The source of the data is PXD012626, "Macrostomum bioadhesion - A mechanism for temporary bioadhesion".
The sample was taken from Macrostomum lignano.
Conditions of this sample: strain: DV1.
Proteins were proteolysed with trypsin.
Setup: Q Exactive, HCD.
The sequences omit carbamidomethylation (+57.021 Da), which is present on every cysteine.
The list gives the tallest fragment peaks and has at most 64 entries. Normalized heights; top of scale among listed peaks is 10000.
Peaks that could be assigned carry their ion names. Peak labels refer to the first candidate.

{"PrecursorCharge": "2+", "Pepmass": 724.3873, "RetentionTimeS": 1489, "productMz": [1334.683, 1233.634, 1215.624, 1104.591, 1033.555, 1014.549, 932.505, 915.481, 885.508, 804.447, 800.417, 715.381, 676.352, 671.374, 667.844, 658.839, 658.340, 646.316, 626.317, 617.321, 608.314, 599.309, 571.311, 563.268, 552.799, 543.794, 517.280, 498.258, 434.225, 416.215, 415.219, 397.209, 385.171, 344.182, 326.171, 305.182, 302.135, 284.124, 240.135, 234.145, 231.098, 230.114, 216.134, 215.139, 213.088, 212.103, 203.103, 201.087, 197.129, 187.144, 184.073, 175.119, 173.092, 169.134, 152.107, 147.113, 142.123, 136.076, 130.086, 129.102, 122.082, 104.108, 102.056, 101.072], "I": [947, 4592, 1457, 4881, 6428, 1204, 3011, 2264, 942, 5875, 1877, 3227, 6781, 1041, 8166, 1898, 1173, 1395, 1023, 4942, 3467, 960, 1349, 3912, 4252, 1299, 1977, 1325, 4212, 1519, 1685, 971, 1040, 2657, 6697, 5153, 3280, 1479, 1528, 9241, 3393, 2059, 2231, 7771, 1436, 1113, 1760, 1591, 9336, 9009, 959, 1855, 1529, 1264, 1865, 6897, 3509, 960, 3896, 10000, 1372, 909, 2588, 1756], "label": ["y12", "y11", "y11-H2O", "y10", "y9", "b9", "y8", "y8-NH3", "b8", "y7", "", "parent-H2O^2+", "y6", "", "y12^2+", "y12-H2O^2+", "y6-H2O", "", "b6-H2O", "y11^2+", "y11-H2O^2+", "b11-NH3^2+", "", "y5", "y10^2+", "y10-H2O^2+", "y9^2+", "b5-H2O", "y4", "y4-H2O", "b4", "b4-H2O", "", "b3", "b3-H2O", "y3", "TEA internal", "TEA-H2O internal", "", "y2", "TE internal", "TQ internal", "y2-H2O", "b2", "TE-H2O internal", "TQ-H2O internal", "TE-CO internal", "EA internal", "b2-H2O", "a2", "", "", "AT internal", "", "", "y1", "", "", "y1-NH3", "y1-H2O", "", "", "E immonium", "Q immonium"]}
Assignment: LTEATQKLEEASK
Estimated confidence: almost certain
Mods: none; Formula: C61H106N16O24; Share of listed intensity explained: 90%; Cleavages seen: 12 of 12; Observed mass: 1446.760 Da